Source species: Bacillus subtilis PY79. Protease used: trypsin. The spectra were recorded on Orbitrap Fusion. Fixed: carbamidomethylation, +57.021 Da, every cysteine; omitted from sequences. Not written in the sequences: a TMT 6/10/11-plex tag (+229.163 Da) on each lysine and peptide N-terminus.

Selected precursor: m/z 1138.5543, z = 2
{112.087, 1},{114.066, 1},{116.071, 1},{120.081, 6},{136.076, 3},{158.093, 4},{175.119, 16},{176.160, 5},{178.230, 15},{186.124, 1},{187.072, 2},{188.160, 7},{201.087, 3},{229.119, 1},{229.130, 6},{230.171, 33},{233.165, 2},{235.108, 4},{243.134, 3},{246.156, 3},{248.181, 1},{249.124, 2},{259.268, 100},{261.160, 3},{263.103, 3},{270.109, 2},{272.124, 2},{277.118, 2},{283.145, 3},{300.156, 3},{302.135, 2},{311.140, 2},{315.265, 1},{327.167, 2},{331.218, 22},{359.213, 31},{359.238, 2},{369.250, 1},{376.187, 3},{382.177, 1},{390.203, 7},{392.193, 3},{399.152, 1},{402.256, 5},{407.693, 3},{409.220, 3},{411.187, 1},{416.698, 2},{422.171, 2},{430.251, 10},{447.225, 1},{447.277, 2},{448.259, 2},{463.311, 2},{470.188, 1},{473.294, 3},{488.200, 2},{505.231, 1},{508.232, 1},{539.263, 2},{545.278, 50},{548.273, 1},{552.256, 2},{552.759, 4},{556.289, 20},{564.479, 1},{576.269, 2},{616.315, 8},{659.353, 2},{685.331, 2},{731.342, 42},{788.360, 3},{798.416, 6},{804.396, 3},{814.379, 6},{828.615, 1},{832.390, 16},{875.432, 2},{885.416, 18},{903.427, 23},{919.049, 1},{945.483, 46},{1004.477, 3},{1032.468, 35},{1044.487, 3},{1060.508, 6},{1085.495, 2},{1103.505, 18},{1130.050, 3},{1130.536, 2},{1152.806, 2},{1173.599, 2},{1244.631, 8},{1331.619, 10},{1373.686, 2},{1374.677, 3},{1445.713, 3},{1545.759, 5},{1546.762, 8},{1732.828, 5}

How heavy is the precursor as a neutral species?
From (m/z − 1.00728) × 2 we get 2275.094 Da.

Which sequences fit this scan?
EADADTAEAIDFLEFYAR
Estimated confidence: 0.99

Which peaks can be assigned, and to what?
545.278 -> b3, 945.483 -> y7, 731.342 -> b5, 1032.468 -> b8, 230.171 -> intact tag, 359.213 -> b1, 903.427 -> b7, 331.218 -> a1, 556.289 -> y4, 885.416 -> b7-H2O, 1103.505 -> b9, 832.390 -> b6, 175.119 -> y1, 430.251 -> b2, 1331.619 -> b11, 1546.762 -> y13 isotope, 1244.631 -> y10, 616.315 -> b4, 390.203 -> int FLE, 120.081 -> immonium F, 814.379 -> b6-H2O, 1060.508 -> y8, 229.130 -> y2-NH3, 798.416 -> y6, 402.256 -> a2, 1545.759 -> y13, 158.093 -> y1-NH3, 235.108 -> int YA, 804.396 -> a6, 136.076 -> immonium Y, 409.220 -> y3, 201.087 -> int AE, 283.145 -> int FY-CO, 263.103 -> int DF, 392.193 -> y3-NH3, 261.160 -> int FL, 376.187 -> int IDF, 243.134 -> int LE, 1004.477 -> a8, 300.156 -> int AID, 246.156 -> y2, 233.165 -> int FL-CO, 875.432 -> a7, 685.331 -> y5, 277.118 -> int EF, 1085.495 -> b9-H2O, 1373.686 -> y11, 1173.599 -> y9, 311.140 -> int FY, 539.263 -> y4-NH3, 272.124 -> int AEA, 187.072 -> int AD, 249.124 -> int EF-CO, 302.135 -> int TAE, 505.231 -> int DFLE, 112.087 -> immonium R-NH3, 447.225 -> int AIDF, 382.177 -> int FYA, 229.119 -> int ID

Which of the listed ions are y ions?
y1, y2, y3, y4, y5, y6, y7, y8, y9, y10, y11 and y13.

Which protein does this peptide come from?
1-pyrroline-5-carboxylate dehydrogenase (rocA, P39634), residues 129 to 146.

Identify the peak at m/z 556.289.
Identity of m/z 556.289: y4 - the last 4 residues (FYAR), charge 1+.

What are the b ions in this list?
b1, b2, b3, b4, b5, b6, b7, b8, b9 and b11.